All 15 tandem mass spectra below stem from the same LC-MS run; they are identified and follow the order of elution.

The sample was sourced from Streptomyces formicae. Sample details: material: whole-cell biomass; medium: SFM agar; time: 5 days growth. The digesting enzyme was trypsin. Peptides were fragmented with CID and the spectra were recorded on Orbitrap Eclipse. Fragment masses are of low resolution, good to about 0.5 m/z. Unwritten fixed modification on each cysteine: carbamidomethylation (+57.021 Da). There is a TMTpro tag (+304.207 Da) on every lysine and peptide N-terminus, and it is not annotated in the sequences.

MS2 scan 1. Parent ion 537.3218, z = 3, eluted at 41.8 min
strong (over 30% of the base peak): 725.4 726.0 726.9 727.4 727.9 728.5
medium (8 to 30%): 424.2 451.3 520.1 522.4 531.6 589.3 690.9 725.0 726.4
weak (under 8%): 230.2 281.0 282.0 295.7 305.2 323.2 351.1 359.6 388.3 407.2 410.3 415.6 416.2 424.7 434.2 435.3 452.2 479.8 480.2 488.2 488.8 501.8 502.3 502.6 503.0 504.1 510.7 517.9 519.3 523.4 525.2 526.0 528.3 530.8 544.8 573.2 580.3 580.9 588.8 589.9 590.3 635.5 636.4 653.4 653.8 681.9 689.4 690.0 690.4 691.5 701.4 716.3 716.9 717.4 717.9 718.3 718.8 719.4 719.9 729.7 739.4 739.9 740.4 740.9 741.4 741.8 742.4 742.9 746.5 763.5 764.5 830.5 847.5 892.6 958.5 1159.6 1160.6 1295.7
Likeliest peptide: ERQEQLAK
Est. probability: 0.90
Alternatives: nothing close
Assigned peaks: 424.2 b4²⁺, 522.4 y2, 531.6 p-H2O³⁺, 451.3 y1, 589.3 y7²⁺, 763.5 y4, 488.2 b5²⁺, 635.5 y3, 718.3 b3, 523.4 y2 isotope, 434.2 b1, 452.2 y1 isotope, 295.7 b2²⁺, 544.8 b6²⁺, 1159.6 b7, 701.4 b3-NH3, 764.5 y4 isotope, 636.4 y3 isotope, 1160.6 b7 isotope, 435.3 b1 isotope

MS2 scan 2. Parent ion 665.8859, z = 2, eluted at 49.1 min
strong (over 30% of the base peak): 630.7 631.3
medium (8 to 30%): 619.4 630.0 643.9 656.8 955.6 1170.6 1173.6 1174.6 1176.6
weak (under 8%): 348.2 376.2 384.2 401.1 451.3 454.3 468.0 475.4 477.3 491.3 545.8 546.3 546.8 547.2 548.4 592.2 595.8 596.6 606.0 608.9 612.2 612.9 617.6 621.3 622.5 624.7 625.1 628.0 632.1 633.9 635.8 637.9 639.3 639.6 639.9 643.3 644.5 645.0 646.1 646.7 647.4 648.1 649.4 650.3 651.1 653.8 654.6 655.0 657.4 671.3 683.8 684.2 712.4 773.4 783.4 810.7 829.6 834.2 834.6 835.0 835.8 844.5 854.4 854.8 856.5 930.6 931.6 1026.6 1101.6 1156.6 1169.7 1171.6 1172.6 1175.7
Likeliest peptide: ATAAPLTPER
Est. probability: 0.90
Alternatives: nothing close
Assigned peaks: 656.8 p-H2O²⁺, 619.4 b4, 955.6 y9, 376.2 b1, 712.4 y6, 930.6 b7, 1156.6 b9, 384.2 y3-NH3, 829.6 b6, 548.4 b3, 931.6 b7 isotope

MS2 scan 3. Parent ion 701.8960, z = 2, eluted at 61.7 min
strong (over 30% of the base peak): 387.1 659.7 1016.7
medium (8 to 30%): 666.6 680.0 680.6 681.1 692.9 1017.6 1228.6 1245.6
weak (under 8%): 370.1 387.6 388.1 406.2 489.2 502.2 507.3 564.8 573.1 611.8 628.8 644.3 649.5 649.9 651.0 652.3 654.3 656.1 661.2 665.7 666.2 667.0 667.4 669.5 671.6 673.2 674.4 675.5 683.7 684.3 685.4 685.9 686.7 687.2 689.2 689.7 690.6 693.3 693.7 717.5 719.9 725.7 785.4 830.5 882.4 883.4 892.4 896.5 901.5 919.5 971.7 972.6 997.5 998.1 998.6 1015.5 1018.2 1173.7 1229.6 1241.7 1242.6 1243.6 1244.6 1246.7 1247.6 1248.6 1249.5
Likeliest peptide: TTPLLADPDR
Est. probability: 0.99
Alternatives: nothing close
Assigned peaks: 1016.7 b7, 387.1 y3, 1017.6 b7 isotope, 692.9 p-H2O²⁺, 1228.6 b9, 830.5 b5, 507.3 b2, 896.5 y8, 406.2 b1, 997.5 y9, 901.5 b6, 370.1 y3-NH3, 1229.6 b9 isotope

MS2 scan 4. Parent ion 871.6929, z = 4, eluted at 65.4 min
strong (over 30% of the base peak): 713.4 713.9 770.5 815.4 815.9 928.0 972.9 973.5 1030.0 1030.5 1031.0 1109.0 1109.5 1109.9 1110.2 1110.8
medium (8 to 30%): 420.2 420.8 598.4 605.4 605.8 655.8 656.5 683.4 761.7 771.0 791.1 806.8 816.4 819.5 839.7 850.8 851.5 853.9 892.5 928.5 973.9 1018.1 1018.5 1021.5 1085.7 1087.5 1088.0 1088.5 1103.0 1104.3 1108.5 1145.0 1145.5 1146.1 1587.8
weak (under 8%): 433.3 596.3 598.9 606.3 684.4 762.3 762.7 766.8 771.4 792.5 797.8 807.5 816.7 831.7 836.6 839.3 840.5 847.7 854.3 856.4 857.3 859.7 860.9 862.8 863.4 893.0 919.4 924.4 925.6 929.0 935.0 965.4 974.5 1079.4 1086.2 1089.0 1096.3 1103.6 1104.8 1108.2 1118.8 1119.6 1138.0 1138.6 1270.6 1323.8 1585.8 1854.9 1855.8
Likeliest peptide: QGTGKDDDNPFAPPPEGTPDRPWQPR
Est. probability: 0.99
Alternatives: nothing close
Assigned peaks: 1030.5 y18²⁺, 770.5 b9²⁺, 973.5 y17²⁺, 713.4 b8²⁺, 815.4 y14²⁺, 928.0 b12²⁺, 605.4 y10²⁺, 1088.0 y19²⁺, 420.2 y6²⁺, 655.8 b7²⁺, 598.4 b6²⁺, 1104.3 b25³⁺, 1145.0 y20²⁺, 892.5 b11²⁺, 1021.5 y18-NH3²⁺ or y18-H2O²⁺, 850.8 y15²⁺, 839.7 y6, 683.4 y5, 1018.1 y25³⁺, 1854.9 b12, 1855.8 b12 isotope, 433.3 b1, 766.8 y13²⁺, 684.4 y5 isotope, 1138.0 b16²⁺, 924.4 y16²⁺

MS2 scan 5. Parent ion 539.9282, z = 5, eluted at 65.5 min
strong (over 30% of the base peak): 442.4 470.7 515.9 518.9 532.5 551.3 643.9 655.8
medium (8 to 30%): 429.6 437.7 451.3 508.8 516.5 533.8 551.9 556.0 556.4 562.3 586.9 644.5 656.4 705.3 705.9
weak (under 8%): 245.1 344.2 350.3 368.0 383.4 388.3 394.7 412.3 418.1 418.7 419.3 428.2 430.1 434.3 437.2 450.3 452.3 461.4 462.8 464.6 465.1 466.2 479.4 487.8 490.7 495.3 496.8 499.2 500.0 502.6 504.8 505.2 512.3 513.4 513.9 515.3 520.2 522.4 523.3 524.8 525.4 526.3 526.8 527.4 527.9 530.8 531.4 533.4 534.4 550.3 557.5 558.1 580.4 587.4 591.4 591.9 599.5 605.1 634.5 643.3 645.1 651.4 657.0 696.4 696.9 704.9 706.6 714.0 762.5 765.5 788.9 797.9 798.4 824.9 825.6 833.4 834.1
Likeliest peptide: EVTKDEVNAAFKK
Est. probability: 0.99
Alternatives: nothing close
Assigned peaks: 515.9 y3²⁺, 551.3 y4²⁺, 442.4 y2²⁺, 643.9 y6²⁺, 655.8 b6²⁺, 705.3 b7²⁺, 451.3 y1, 586.9 y5²⁺, 533.8 b4²⁺, 452.3 y1 isotope

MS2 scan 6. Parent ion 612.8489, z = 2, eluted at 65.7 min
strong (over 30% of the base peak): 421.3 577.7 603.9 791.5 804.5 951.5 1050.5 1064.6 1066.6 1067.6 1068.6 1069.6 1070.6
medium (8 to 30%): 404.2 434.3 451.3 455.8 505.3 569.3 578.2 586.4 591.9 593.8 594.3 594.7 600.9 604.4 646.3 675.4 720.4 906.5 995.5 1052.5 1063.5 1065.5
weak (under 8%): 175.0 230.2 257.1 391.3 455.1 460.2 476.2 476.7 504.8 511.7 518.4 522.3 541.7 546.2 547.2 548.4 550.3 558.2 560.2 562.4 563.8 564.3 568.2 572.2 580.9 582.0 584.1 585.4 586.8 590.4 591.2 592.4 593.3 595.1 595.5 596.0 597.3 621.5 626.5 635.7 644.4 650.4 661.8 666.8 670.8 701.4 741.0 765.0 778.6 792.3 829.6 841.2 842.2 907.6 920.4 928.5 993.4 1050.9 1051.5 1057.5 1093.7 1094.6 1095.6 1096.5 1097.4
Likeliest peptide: EAVAEFVR
Est. probability: 0.99
Alternatives: nothing close
Assigned peaks: 804.5 b5, 421.3 y3, 1050.5 b7, 951.5 b6, 603.9 p-H2O²⁺, 791.5 y7, 434.3 b1, 675.4 b4, 505.3 b2, 604.4 b3, 586.4 b3-H2O, 404.2 y3-NH3, 720.4 y6, 550.3 y4, 792.3 y7 isotope

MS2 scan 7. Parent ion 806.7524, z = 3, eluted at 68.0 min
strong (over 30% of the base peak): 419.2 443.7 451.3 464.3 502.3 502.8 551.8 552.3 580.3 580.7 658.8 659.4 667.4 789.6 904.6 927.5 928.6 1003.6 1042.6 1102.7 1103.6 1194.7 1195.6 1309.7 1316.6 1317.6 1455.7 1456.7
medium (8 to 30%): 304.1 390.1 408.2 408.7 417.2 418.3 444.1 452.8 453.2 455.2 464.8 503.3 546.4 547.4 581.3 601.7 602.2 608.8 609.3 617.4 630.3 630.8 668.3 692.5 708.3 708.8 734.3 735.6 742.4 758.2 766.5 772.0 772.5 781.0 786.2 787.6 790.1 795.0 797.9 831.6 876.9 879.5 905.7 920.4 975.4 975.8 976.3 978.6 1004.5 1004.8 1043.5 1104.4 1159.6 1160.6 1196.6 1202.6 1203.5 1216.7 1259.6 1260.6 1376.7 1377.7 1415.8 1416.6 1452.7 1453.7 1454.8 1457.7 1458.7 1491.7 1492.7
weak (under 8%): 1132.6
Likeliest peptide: AGIADTAVVGGCDPYSEK
Est. probability: 0.99
Alternatives: nothing close
Assigned peaks: 1102.7 b9, 1103.6 b9 isotope, 551.8 b9²⁺, 1003.6 b8, 451.3 y1, 658.8 y9²⁺, 1316.6 y9, 1042.6 y6, 580.7 b10²⁺, 667.4 y3, 927.5 y5, 464.3 y5²⁺, 904.6 b7, 630.3 y8²⁺, 795.0 b14²⁺, 758.2 y11²⁺, 1202.6 y7, 1259.6 y8, 1004.5 b8 isotope, 1159.6 b10, 546.4 b3, 876.9 b15²⁺, 1043.5 y6 isotope, 708.3 y10²⁺, 1260.6 y8 isotope, 617.4 b4, 1216.7 b11, 1491.7 b13, 1415.8 y10, 1203.5 y7 isotope, 668.3 y3 isotope, 920.4 b16²⁺, 1160.6 b10 isotope, 608.8 b11²⁺, 1376.7 b12, 547.4 b3 isotope, 1377.7 b12 isotope, 905.7 b7 isotope

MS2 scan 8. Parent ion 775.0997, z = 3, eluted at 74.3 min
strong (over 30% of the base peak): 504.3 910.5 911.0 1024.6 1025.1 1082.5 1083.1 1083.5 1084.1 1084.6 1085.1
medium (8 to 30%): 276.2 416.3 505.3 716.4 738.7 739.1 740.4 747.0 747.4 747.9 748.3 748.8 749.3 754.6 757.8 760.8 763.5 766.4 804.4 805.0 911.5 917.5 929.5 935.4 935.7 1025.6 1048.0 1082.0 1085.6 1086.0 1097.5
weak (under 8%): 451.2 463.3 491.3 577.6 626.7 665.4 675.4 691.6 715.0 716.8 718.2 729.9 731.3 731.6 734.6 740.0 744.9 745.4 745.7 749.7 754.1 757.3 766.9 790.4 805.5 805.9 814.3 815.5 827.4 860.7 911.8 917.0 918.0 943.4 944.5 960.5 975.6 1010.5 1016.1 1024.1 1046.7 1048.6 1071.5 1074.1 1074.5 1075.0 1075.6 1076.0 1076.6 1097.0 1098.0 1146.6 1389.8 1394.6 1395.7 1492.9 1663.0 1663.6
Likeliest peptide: WLARPPGAVQNLPDVETR
Est. probability: 0.99
Alternatives: nothing close
Assigned peaks: 911.0 b14²⁺, 1025.1 b16²⁺, 504.3 y4, 1082.5 b7, 276.2 y2, 804.4 b12²⁺, 505.3 y4 isotope, 748.3 b11²⁺, 716.4 y6, 917.5 y17²⁺, 747.0 y14²⁺, 416.3 b4²⁺, 739.1 b11-H2O²⁺, 491.3 b1, 1075.0 b17²⁺, 675.4 b3, 463.3 a1, 1071.5 y9, 943.4 y8, 1492.9 y14

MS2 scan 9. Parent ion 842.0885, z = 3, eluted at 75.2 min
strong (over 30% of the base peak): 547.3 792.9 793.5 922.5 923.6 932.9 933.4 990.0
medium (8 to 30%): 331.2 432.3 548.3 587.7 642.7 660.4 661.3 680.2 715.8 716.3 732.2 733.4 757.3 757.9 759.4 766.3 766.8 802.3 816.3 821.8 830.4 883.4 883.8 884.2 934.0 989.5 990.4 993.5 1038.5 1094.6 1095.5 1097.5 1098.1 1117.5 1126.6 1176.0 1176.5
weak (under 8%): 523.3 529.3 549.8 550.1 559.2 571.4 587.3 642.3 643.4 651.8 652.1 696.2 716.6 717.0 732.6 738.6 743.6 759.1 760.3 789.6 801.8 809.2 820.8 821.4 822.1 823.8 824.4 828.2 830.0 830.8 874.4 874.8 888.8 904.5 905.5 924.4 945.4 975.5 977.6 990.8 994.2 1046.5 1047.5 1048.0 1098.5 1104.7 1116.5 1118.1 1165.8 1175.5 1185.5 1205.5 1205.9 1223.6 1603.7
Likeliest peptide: YTYPDTAGEGATAYVIDTGVR
Est. probability: 0.90
Alternatives: nothing close
Assigned peaks: 933.4 b15²⁺, 792.9 b13-H2O²⁺, 922.5 y8, 547.3 y5, 716.3 b11²⁺, 660.4 y6, 802.3 b13²⁺, 883.8 b14²⁺, 1094.6 y10, 766.3 b12²⁺, 1176.0 b20²⁺, 759.4 y7, 989.5 b16²⁺, 432.3 y4, 993.5 y9, 757.3 b12-H2O²⁺, 548.3 y5 isotope, 661.3 y6 isotope, 680.2 b10²⁺, 1097.5 b18²⁺, 1095.5 y10 isotope, 331.2 y3, 529.3 y5-H2O, 904.5 y8-H2O, 642.3 y6-H2O, 760.3 y7 isotope, 1116.5 b7, 1165.8 y11

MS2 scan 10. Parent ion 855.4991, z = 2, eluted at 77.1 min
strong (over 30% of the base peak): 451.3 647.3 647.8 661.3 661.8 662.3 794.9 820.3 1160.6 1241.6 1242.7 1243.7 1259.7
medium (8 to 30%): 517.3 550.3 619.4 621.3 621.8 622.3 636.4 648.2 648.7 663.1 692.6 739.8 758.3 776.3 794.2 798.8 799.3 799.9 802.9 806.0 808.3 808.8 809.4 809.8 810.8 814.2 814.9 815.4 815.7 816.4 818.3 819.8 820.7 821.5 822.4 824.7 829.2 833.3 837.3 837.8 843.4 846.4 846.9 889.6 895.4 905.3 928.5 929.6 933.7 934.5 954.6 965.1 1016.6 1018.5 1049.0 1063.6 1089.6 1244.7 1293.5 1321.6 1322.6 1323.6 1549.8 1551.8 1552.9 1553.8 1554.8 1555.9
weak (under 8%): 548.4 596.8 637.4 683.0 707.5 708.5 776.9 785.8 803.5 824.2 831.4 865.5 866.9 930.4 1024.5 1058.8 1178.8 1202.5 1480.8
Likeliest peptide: NLDEIEAAVK
Est. probability: 0.99
Alternatives: nothing close
Assigned peaks: 451.3 y1, 1241.6 b9-H2O, 647.3 b3, 1259.7 b9, 1160.6 b8, 1063.6 y7, 1018.5 b6, 550.3 y2, 1089.6 b7, 619.4 a3, 621.3 y3, 776.3 b4, 821.5 y5, 692.6 y4, 934.5 y6, 846.4 p-H2O²⁺, 758.3 b4-H2O, 1178.8 y8, 803.5 y5-H2O

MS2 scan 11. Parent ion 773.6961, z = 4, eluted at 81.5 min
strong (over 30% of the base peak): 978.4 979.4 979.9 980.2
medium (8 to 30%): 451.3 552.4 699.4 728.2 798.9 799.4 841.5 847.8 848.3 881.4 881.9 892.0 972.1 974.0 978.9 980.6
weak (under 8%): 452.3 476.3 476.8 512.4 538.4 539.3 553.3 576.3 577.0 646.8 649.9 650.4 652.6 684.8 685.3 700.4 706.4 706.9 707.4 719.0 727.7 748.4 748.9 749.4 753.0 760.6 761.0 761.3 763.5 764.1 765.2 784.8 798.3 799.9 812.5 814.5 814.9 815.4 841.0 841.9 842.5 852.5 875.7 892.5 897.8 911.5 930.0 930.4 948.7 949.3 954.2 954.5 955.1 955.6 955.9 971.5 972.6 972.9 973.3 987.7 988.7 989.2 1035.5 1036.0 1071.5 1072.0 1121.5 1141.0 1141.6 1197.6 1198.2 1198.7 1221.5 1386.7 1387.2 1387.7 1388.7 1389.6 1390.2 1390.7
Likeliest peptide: DKVAEFINAPSRDEVIFTK
Est. probability: 0.99
Alternatives: nothing close
Assigned peaks: 798.9 b9²⁺, 847.8 b10²⁺ or b17³⁺, 699.4 y3, 881.4 b18³⁺, 552.4 y2, 451.3 y1, 852.5 b2, 700.4 y3 isotope, 812.5 y4, 553.3 y2 isotope, 452.3 y1 isotope, 911.5 y5

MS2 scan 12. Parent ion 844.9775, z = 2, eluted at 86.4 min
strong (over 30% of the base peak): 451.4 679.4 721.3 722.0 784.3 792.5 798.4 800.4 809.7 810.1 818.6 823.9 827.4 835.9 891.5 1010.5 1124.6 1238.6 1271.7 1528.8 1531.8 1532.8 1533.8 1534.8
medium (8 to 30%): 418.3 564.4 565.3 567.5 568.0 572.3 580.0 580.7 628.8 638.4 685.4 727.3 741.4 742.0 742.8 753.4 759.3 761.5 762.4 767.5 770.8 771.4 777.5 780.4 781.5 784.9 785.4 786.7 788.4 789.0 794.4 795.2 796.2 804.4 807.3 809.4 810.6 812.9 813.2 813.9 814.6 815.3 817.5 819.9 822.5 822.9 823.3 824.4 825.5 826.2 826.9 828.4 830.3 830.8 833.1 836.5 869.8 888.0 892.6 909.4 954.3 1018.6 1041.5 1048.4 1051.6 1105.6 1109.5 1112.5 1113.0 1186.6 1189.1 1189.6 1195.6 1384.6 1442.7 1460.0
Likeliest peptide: LFNPDAFEK
Est. probability: 0.99
Alternatives: nothing close
Assigned peaks: 679.4 b3, 1010.5 y6, 798.4 y4, 1271.7 y8, 891.5 b5, 835.9 p-H2O²⁺, 1238.6 b8, 1124.6 y7, 451.4 y1, 418.3 b1, 565.3 b2, 727.3 y3, 892.6 b5 isotope

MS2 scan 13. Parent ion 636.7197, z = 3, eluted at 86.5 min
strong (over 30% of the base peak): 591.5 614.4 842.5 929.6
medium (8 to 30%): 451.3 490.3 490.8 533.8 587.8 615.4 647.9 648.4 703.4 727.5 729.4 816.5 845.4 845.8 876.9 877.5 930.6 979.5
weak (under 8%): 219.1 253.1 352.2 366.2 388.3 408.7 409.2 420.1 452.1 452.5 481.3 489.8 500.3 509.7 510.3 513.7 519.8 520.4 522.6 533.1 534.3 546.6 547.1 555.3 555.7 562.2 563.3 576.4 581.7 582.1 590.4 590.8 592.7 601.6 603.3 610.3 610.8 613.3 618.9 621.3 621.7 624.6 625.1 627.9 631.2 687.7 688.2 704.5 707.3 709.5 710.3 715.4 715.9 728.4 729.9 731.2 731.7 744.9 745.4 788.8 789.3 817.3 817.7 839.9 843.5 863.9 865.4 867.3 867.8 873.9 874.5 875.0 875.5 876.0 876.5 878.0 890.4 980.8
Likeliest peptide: DGIILLHDIYK
Est. probability: 0.99
Alternatives: nothing close
Assigned peaks: 591.5 b8²⁺, 614.4 y2, 842.5 y4, 929.6 b6, 490.3 y5²⁺, 451.3 y1, 647.9 b9²⁺, 727.5 y3, 816.5 b5, 533.8 b7²⁺, 729.4 b10²⁺, 979.5 y5, 703.4 b4, 930.6 b6 isotope, 615.4 y2 isotope, 843.5 y4 isotope, 728.4 y3 isotope, 744.9 y10²⁺, 547.1 y6²⁺, 704.5 b4 isotope, 590.4 b3, 709.5 y3-H2O, 817.3 b5 isotope

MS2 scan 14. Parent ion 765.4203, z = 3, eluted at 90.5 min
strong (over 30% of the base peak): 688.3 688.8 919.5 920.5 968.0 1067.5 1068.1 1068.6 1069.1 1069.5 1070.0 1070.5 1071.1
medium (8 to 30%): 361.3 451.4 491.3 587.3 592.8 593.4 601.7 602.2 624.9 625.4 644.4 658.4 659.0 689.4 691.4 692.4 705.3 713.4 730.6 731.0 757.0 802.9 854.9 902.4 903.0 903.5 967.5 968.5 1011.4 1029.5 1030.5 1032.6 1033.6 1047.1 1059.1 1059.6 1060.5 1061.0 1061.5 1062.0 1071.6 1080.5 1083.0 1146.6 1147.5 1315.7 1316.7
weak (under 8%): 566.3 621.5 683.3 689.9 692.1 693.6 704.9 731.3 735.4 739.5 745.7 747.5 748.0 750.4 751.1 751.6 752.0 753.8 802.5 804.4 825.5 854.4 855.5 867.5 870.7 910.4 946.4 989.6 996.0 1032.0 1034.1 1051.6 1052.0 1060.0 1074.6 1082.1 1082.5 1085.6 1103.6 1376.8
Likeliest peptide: WAELDLVGTYVRPESVR
Est. probability: 0.90
Alternatives: nothing close
Assigned peaks: 688.8 y12²⁺, 919.5 b5, 968.0 b14²⁺, 1061.0 b16²⁺, 1032.6 b6, 691.4 b3, 361.3 y3, 587.3 y5, 903.5 b13²⁺, 491.3 b1, 854.9 b12²⁺, 802.9 y14²⁺, 602.2 y16³⁺, 1011.4 b15²⁺, 825.5 y7-NH3, 804.4 b4

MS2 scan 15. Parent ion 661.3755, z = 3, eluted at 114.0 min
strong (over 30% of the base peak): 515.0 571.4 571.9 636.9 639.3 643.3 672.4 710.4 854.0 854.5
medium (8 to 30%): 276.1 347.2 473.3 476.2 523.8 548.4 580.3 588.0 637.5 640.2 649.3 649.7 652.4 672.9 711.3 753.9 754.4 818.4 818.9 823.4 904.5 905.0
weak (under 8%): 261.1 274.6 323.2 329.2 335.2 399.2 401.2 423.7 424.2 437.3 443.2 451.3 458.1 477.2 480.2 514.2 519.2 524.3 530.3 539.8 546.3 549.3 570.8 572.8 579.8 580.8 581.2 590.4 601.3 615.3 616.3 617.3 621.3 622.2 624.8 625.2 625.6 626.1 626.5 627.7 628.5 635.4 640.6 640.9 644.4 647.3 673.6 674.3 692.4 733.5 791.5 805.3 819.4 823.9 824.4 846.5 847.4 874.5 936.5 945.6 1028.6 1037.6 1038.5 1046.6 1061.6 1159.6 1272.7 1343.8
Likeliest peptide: LADELVTLLAYEATR
Est. probability: 0.99
Alternatives: nothing close
Assigned peaks: 571.4 b8-H2O²⁺, 636.9 b9²⁺, 639.3 y5, 710.4 y6, 854.0 b13²⁺, 515.0 b7-H2O²⁺, 672.4 b10²⁺, 580.3 b8²⁺, 823.4 y7, 818.4 b12²⁺, 904.5 b14²⁺, 753.9 b11²⁺, 276.1 y2, 476.2 y4, 523.8 b7²⁺, 473.3 b6²⁺, 347.2 y3, 640.2 y5 isotope, 711.3 y6 isotope, 846.5 b5, 621.3 y5-H2O, 692.4 y6-H2O, 945.6 b6, 477.2 y4 isotope, 1037.6 y9, 1028.6 b7-H2O, 733.5 b4, 1159.6 b8, 847.4 b5 isotope, 1343.8 b10, 1046.6 b7, 936.5 y8, 519.2 y9²⁺, 622.2 y5-H2O isotope, 1038.5 y9 isotope, 1272.7 b9